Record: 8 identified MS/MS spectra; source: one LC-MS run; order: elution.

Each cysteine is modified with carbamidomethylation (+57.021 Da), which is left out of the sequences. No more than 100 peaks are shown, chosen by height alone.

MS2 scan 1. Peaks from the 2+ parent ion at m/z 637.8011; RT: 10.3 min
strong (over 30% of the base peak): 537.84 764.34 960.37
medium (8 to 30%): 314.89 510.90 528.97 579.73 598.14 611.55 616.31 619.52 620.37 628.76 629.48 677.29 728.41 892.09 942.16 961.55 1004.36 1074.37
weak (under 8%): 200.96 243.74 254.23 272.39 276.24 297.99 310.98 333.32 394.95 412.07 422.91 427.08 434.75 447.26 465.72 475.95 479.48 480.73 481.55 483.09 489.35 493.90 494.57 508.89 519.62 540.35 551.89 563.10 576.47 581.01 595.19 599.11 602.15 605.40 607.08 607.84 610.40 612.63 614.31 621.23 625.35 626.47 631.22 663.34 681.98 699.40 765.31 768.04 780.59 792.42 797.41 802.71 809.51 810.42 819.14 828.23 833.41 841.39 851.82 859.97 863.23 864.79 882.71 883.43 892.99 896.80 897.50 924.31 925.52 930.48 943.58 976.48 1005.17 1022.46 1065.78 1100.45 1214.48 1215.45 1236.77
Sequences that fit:
- AENPVSTENGTR, probability 99%
Mods: none
Mass error: -1.7 ppm
Cleavages seen: 7 of 11
Protein: UDP-N-acetylmuramoyl-tripeptide--D-alanyl-D-alanine ligase (murF, B2UPL4)
Ions assigned:
mz,ion
200.96,b2+
314.89,b3+
412.07,b4+
447.26,y4+
480.73,y9++
483.09,a5+
510.90,b5+
537.84,y10++
598.14,b6+
599.11,b6+ M+1
628.76,precursor-H2O++
629.48,precursor-NH3++
677.29,y6+
764.34,y7+
765.31,y7+ M+1
828.23,b8+
863.23,y8+
924.31,b9-H2O+
942.16,b9+
960.37,y9+
961.55,y9+ M+1
1074.37,y10+

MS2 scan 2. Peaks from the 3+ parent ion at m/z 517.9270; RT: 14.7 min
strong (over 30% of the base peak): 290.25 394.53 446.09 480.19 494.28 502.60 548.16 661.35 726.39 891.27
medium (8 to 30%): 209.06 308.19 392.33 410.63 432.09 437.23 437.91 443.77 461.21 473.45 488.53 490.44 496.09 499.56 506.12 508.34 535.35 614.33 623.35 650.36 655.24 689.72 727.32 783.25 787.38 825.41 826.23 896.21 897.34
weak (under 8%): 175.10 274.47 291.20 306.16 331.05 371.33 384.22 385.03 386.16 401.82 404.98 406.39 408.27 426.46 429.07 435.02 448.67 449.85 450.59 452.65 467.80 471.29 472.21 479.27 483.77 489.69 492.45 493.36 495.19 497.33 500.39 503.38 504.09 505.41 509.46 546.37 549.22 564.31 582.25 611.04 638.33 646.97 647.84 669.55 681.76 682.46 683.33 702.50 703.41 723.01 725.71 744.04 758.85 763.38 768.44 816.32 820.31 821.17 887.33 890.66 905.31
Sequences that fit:
- YLKGDENAISENAK, probability 98%
Mods: none
Mass error: +1.0 ppm
Cleavages seen: 5 of 13
Protein: Cytochrome-c peroxidase (Amuc_1091, B2UR32)
Ions assigned:
mz,ion
410.63,b7++
437.23,b8-H2O++
446.09,b8++
461.21,y4+
488.53,y9++
502.60,b9++
548.16,y5+
549.22,y5+ M+1
661.35,y6+
820.31,b7+
821.17,b7+ M+1
891.27,b8+

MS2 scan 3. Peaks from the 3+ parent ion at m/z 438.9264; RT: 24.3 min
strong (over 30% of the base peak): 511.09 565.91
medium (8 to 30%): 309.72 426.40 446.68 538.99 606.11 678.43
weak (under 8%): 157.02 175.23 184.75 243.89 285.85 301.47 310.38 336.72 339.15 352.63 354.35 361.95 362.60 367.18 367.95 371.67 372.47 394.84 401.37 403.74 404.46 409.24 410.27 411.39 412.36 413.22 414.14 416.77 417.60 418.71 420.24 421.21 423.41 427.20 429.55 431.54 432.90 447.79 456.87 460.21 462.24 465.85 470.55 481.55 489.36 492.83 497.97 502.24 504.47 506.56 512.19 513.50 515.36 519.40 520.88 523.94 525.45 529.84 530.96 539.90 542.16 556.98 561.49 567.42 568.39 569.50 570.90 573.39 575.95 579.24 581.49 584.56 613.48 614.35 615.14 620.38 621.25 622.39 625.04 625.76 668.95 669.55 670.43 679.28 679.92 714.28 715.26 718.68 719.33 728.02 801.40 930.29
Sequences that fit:
- AITVEEVNKLAK, probability 99%
Mods: none
Mass error: +1.4 ppm
Cleavages seen: 3 of 11
Protein: Peptidase M16 domain protein (Amuc_0576, B2UPD6)
Ions assigned:
mz,ion
367.18,b4-H2O+
465.85,y8++
515.36,y9++
565.91,y10++

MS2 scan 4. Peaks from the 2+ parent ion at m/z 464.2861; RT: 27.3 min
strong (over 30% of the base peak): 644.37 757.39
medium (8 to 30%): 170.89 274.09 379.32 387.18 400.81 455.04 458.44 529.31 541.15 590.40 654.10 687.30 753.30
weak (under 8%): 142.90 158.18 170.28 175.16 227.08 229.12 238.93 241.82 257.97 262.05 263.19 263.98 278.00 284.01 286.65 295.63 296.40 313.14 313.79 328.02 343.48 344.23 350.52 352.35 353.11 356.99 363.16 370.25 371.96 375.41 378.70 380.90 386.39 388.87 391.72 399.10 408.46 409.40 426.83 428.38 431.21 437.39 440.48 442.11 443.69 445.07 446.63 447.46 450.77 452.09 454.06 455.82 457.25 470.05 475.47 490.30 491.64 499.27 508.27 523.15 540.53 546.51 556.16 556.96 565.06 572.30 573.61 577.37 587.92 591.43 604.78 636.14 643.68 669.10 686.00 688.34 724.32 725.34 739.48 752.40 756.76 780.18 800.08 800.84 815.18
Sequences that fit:
- AVLDAALVR, probability 99%
Mods: none
Mass error: +2.9 ppm
Cleavages seen: 7 of 8
Protein: Isoleucine--tRNA ligase (ileS, B2UM84)
Ions assigned:
mz,ion
170.89,b2+
175.16,y1+
274.09,y2+
284.01,b3+
379.32,y7++
387.18,y3+
399.10,b4+
452.09,b5-H2O+
455.04,precursor-H2O++
458.44,y4+
470.05,b5+
529.31,y5+
541.15,b6+
644.37,y6+
654.10,b7+
753.30,b8+
757.39,y7+

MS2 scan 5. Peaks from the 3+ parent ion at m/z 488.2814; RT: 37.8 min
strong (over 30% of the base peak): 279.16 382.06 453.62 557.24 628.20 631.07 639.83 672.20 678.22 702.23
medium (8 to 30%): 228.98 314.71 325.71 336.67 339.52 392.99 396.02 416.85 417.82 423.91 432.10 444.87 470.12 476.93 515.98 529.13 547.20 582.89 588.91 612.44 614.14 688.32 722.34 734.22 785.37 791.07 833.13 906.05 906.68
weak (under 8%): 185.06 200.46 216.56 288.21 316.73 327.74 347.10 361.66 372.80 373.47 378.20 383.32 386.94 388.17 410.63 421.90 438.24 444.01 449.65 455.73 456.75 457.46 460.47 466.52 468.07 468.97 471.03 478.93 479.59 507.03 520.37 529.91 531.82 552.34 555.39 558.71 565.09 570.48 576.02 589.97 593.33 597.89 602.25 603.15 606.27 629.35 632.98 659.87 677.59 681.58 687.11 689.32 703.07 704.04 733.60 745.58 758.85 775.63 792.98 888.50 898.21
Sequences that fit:
- AIQHDLLDPLSLK, probability 99%
Mods: none
Mass error: +2.2 ppm
Cleavages seen: 6 of 12
Protein: Chaperone protein ClpB (clpB, B2UQD4)
Ions assigned:
mz,ion
185.06,b2+
279.16,y5++
336.67,y6++
339.52,b6++
347.10,y3+
392.99,y7++
396.02,b7++
432.10,b4-H2O+
449.65,y8++
453.62,b8++
547.20,b5-H2O+
557.24,y5+
558.71,b10++
565.09,b5+
639.83,y11++
672.20,y6+
678.22,b6+
785.37,y7+

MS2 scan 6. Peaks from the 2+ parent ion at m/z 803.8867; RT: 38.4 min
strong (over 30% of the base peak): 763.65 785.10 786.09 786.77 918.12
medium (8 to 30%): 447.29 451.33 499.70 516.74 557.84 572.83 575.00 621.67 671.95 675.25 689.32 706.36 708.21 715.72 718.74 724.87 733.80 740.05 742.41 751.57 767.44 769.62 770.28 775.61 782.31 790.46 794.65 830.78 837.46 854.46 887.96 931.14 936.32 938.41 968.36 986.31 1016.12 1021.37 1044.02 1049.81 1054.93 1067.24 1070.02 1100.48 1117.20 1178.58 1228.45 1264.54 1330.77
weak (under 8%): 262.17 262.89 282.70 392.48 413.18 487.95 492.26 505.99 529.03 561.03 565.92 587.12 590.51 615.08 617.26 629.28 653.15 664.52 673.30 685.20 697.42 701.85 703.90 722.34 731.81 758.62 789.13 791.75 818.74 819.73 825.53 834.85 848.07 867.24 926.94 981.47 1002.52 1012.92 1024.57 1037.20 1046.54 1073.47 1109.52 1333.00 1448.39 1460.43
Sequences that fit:
- ELWEIVDTSEETR, probability 99%
Mods: none
Mass error: +4.1 ppm
Cleavages seen: 6 of 12
Protein: Glycosyl hydrolase family 109 protein 1 (Amuc_0017, B2UL75)
Ions assigned:
mz,ion
653.15,b5-H2O+
722.34,y6+
770.28,b6+
794.65,precursor-H2O++
837.46,y7+
936.32,y8+
968.36,b8-H2O+
986.31,b8+
1073.47,b9+
1178.58,y10+

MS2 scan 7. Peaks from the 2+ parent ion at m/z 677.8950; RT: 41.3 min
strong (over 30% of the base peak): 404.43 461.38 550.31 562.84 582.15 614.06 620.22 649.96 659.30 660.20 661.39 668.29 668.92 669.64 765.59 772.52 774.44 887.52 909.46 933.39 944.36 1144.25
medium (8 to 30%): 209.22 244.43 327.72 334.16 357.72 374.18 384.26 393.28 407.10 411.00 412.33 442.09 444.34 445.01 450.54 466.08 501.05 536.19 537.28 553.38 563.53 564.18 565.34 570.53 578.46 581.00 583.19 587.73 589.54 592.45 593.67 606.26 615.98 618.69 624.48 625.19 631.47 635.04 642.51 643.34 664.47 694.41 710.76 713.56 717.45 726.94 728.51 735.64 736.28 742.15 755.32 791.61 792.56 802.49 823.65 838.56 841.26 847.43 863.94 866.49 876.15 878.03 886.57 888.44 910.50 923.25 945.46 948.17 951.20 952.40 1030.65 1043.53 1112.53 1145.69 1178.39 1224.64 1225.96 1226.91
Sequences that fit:
- PLTVGLISLGCPK, probability 99%
Mods: only the fixed ones
Mass error: +4.7 ppm
Cleavages seen: 7 of 12
Protein: Ribosomal protein uS12 methylthiotransferase RimO (rimO, B2ULZ9)
Ions assigned:
mz,ion
393.28,b4-H2O+
404.43,y3+
444.34,y8++ or y4-NH3+
461.38,y4+
661.39,y6+
668.92,precursor-H2O++
694.41,b7+
774.44,y7+
887.52,y8+
888.44,y8+ M+1
944.36,y9+
945.46,y9+ M+1
1043.53,y10+

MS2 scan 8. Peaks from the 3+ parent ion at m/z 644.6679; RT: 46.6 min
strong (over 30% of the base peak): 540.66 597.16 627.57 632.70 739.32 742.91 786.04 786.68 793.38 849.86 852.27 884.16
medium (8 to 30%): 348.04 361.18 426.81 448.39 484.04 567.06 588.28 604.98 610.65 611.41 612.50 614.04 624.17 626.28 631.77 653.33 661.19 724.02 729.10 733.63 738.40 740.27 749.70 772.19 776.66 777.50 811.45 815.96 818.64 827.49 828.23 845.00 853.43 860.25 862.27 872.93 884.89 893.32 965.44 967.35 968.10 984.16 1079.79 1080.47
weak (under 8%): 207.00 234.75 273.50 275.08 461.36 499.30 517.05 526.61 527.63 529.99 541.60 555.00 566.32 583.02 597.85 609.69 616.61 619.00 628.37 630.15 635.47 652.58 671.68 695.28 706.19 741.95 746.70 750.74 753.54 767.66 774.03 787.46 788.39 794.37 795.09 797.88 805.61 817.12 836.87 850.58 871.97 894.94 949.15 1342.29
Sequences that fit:
- HGMDVLAENLLQYSTIK, probability 99%
Mods: none
Mass error: -0.2 ppm
Cleavages seen: 10 of 16
Protein: DNA polymerase I (polA, B2UNN5)
Ions assigned:
mz,ion
361.18,y3+
448.39,y4+
484.04,b9++
540.66,b10++ or y9++
588.28,b11-H2O++
597.16,b11++
604.98,y10++
611.41,y5+
612.50,y5+ M+1
653.33,b6+
661.19,b12++
706.19,b7-H2O+
739.32,y6+
740.27,y6+ M+1
742.91,b13++
777.50,b14-H2O++
786.04,b14++
836.87,b15++
852.27,y7+
893.32,b16++
965.44,y8+
967.35,b9+
1080.47,b10+

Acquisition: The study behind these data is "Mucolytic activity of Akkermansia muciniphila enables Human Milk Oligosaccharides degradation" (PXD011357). Sampled organism(s): Akkermansia muciniphila ATCC BAA-835. The study asks whether Akkermansia muciniphila can grow on human milk and degrade human milk oligosaccharides using its mucin-degrading enzymes. Label-free proteomics compared cells grown in basal medium with purified mucin (15 h) against cells grown with 10% human milk (48 h), with 4 biological replicates each and each gel lane cut into three slices. Recorded for this sample: strain: Muc T (ATCC BAA-835); material: cells; genotype: wild type; medium: basal medium with 0.5% purified mucin; time: 15 h. The enzyme used for digestion was trypsin. Instrument: LTQ Orbitrap, CID. Fragment masses are of low resolution, good to about 0.5 m/z.